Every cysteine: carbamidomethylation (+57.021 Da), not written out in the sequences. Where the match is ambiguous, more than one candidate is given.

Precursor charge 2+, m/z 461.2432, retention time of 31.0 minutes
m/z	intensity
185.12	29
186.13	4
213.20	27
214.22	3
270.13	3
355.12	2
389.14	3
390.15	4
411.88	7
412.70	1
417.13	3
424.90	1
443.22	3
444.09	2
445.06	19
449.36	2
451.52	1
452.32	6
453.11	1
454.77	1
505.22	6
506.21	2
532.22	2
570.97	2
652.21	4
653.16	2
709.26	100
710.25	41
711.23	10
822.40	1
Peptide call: VIGFDNTR (confidence 0.99)
PTMs: none
Elemental formula: C40H64N12O13
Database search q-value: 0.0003
Observed mass: 920.472 Da
Residues the ladder does not order: N6-R8
What each peak is: 390.15 is y3; 505.22 is y4; 652.21 is y5; 709.26 is y6; 411.88 is y7 2+; 213.20 is b2; 270.13 is b3; 417.13 is b4; 532.22 is b5; 185.12 is a2; 389.14 is a4; 452.32 is precursor-H2O 2+; 506.21 is y4 isotope; 653.16 is y5 isotope; 710.25 is y6 isotope

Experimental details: The protein sample was treated with trypsin for digestion. Fragmentation mode: CID. Fragment tolerance: 0.5 m/z.